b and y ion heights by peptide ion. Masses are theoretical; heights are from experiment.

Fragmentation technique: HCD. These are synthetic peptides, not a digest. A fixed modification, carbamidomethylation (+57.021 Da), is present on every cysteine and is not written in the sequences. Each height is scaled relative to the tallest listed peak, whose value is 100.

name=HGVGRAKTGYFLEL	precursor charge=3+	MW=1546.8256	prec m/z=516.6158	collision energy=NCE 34
m/z (Th),relative abundance,Annotation
132.102,51,y1
195.088,32,b2
261.145,5,y2
294.156,10,b3
353.709,1,b7(2+)
374.229,2,y3
432.744,5,b9(2+)
507.279,4,b5
514.275,25,b10(2+)
578.316,3,b6
587.809,100,b11(2+)
644.352,50,b12(2+)
706.411,4,b7
708.873,18,b13(2+)
864.480,2,b9
1027.543,2,b10
1174.612,1,b11

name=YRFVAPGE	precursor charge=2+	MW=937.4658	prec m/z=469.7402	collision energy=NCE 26
m/z (Th),relative abundance,Annotation
148.060,9,y1
205.082,3,y2
302.135,65,y3
319.176,2,b5(2+)
320.172,2,b2
367.703,4,b6(2+)
373.172,9,y4
396.214,1,b7(2+)
467.240,2,b3
566.309,14,b4
637.346,100,b5
791.420,15,b7

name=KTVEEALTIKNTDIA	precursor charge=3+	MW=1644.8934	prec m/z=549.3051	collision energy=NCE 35
m/z (Th),relative abundance,Annotation
203.139,24,y2
230.150,11,b2
329.218,10,b3
436.740,6,b8(2+)
458.261,12,b4
587.304,22,b5
614.351,17,b11(2+)
658.341,57,b6
659.348,18,y12(2+)
661.352,8,y6
664.875,7,b12(2+)
722.388,100,b13(2+)
771.425,36,b7
774.436,6,y7
872.472,31,b8
875.483,6,y8
985.556,28,b9
1113.651,3,b10

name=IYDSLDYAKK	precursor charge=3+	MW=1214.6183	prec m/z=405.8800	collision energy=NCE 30
m/z (Th),relative abundance,Annotation
147.113,66,y1
255.158,12,y4(2+)
275.208,52,y2
277.155,17,b2
312.671,2,y5(2+)
346.245,38,y3
369.213,12,y6(2+)
392.182,16,b3
412.729,25,y7(2+)
470.243,28,y8(2+)
479.214,12,b4
509.308,66,y4
551.774,24,y9(2+)
624.335,100,y5
737.419,41,y6
824.451,76,y7
939.478,51,y8

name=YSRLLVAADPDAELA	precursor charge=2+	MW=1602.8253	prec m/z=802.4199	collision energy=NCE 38
m/z (Th),relative abundance,Annotation
203.139,14,y2
402.242,1,b7(2+)
407.204,7,b3
495.274,4,b9(2+)
520.288,4,b4
615.298,2,y6
633.372,11,b5
732.440,19,b6
803.477,16,b7
874.515,17,b8
989.541,100,b9
1201.621,18,b11
1272.658,4,b12
1401.701,9,b13

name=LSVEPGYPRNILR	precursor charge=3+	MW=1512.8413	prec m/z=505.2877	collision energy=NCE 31
m/z (Th),relative abundance,Annotation
175.119,6,y1
201.123,14,b2
300.192,1,b3
384.746,3,y6(2+)
429.234,1,b4
494.788,3,y8(2+)
543.314,100,y9(2+)
607.836,29,y10(2+)
657.370,61,y11(2+)
700.886,81,y12(2+)

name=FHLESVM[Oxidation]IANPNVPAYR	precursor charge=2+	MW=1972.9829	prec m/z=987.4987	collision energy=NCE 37
m/z (Th),relative abundance,Annotation
175.119,12,y1
285.135,100,b2
338.182,2,y2
398.219,37,b3
506.272,30,y4
527.261,7,b4
605.341,2,y5
614.293,4,b5
713.362,4,b6
719.383,1,y6
816.436,20,y7
860.397,2,b7
930.479,8,y8
1001.516,13,y9
1114.600,8,y10

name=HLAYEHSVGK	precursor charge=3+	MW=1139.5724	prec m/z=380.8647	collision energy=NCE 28
m/z (Th),relative abundance,Annotation
147.113,47,y1
204.134,87,y2
251.150,100,b2
264.150,39,y5(2+)
303.203,18,y3
322.187,18,b3
376.180,71,b6(2+)
390.235,88,y4
410.203,32,y7(2+)
419.696,65,b7(2+)
445.722,54,y8(2+)
469.230,23,b8(2+)
485.251,34,b4
497.741,41,b9(2+)
502.264,20,y9(2+)
527.294,46,y5
614.293,93,b5
656.336,33,y6
819.400,29,y7
890.437,18,y8